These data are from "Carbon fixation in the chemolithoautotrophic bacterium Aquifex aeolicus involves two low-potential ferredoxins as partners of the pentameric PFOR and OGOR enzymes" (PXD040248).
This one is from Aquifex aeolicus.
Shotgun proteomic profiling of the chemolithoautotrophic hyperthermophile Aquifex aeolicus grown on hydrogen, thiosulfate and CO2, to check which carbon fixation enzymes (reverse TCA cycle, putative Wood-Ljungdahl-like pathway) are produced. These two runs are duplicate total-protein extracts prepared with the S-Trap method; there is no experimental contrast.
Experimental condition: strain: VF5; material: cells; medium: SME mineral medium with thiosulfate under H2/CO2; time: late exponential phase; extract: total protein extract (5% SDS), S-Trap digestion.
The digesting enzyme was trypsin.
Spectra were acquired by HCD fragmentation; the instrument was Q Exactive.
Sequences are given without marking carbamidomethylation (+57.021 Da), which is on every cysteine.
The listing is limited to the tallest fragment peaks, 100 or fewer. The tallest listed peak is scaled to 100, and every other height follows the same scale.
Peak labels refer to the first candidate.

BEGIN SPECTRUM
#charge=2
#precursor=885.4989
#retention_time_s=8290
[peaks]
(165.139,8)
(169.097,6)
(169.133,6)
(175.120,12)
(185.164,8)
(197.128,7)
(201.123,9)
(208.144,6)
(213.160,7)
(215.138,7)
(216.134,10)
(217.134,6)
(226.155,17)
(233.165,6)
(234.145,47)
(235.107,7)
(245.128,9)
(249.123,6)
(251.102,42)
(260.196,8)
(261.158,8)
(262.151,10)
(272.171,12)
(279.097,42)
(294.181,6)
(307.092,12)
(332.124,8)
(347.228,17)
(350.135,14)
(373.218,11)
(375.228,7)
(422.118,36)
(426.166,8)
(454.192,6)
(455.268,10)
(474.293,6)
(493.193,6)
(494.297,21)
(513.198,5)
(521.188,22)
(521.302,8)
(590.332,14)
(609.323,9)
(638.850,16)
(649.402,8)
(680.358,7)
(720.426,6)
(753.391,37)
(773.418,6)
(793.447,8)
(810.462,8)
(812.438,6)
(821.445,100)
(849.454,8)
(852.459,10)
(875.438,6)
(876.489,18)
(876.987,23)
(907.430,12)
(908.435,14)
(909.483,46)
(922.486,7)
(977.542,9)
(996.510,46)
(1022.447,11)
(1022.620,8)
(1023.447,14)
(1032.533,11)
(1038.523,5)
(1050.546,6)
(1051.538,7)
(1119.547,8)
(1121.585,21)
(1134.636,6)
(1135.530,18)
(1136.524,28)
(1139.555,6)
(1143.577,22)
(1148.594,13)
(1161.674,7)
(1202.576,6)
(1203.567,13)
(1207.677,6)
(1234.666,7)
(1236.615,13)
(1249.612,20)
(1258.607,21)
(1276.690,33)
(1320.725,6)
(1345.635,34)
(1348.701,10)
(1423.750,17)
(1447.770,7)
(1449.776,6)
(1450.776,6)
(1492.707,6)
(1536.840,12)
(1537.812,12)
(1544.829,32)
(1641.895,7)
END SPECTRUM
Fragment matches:
- b2-H2O, 208.144
- y2-H2O, 216.134
- b2, 226.155
- y2, 234.145
- PPV internal, 294.181
- y3, 347.228
- y4, 494.297
- y5, 609.323
- b12^2, 638.850
- b6, 649.402
- y6, 680.358
- y7, 793.447
- b15^2, 812.438
- y15^2, 821.445
- precursor-H2O^2, 876.489
- precursor-NH3^2, 876.987
- y8, 922.486
- b9, 977.542
- y9-H2O, 1032.533
- y9, 1050.546
- y10, 1121.585
- b11, 1161.674
- y11, 1234.666
- b12, 1276.690
- y12, 1348.701
- b13, 1423.750
- y13, 1447.770
- b14, 1536.840
- y14, 1544.829
- y15, 1641.895
Peptide candidates:
1. KPPVNIAQELADFLSK (0.90)
Modifications: none
Precursor error: +6.2 ppm
Share of listed intensity explained: 36%
Backbone bonds with an ion: 15 of 15
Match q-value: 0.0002